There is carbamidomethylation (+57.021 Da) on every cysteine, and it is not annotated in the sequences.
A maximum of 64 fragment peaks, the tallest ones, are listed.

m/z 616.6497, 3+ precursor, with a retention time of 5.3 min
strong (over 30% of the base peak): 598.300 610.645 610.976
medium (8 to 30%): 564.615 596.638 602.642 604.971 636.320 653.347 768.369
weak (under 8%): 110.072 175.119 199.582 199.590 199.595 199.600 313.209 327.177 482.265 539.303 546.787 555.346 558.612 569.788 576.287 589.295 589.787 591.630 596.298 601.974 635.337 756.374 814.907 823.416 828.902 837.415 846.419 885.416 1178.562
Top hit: RRPQDGPREHQTGSAR
Posterior probability: 0.90
Elemental formula: C73H122N32O25
Theoretical neutral mass: 1846.9259 Da
From protein: Histone-lysine N-methyltransferase SETD1A (SETD1A, O15047)
Observed mass: 1846.927 Da
Fragment assignments: y1 175.119 | y7 756.374 | y8 885.416 | y10 2+ 569.788 | y11 2+ 598.300 | y14 2+ 768.369 | y15 2+ 846.419 | y15 3+ 564.615 | b2 313.209 | b5 653.347 | b5 2+ 327.177 | b8 2+ 482.265 | b9 2+ 546.787 | b15 2+ 837.415 | y11-NH3 1178.562 | y11-H2O 2+ 589.295 | y11-NH3 2+ 589.787 | b5-H2O 635.337 | b5-NH3 636.320 | b15-NH3 2+ 828.902 | prec-H2O 3+ 610.645 | prec-NH3 3+ 610.976 | immonium H 110.072

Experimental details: Sampled organism(s): Homo sapiens. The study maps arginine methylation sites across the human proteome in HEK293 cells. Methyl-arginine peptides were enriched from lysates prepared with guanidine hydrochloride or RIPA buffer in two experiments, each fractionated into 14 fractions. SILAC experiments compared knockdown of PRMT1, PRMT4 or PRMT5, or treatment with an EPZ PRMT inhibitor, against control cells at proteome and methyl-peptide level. Sample conditions: strain: HEK293; material: cells; method: SILAC labelling; fraction: 02. Digestion protease: trypsin. Fragment ions were generated by HCD.